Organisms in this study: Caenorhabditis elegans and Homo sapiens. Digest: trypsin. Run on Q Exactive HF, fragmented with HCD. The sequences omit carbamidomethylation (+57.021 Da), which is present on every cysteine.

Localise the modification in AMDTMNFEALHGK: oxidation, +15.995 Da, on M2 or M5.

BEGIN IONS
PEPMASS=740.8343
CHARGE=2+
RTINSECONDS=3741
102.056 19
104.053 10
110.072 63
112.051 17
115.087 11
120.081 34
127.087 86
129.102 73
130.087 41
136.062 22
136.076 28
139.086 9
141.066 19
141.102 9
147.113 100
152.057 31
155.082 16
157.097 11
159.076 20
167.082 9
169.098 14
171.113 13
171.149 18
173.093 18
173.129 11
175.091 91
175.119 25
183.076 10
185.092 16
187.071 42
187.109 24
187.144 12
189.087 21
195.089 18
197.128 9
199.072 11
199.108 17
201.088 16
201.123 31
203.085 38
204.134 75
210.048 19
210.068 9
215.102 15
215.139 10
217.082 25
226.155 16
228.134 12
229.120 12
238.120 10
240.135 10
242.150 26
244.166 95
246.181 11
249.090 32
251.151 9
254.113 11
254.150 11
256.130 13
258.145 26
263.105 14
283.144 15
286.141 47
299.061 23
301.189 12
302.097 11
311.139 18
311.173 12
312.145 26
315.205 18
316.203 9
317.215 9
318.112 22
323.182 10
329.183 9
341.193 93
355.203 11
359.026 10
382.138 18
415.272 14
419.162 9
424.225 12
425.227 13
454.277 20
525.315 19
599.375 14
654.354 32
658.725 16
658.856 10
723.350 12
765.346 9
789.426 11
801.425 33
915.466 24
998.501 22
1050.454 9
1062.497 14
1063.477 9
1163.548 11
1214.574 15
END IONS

Evidence: b2 at 203.085, b3 at 318.112 and y9 at 1062.497. Fits M5. Does not fit M2. Site: M5. Peptide: AMDTM[Oxidation]NFEALHGK.

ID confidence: 99%
Identified fragments: 147.113 is y1, 341.193 is y3, 175.091 is a2, 204.134 is y2, 129.102 is y1-H2O, 110.072 is imm(H), 130.087 is y1-NH3, 203.085 is b2, 120.081 is imm(F), 801.425 is y7, 654.354 is y6, 187.109 is y2-NH3, 915.466 is y8, 318.112 is b3, 998.501 is y9-CH4SO, 454.277 is y4, 525.315 is y5, 102.056 is imm(E), 1214.574 is y11-CH4SO, 1062.497 is y9, 1163.548 is y10, 323.182 is y3-H2O, 104.053 is imm(M), 419.162 is b4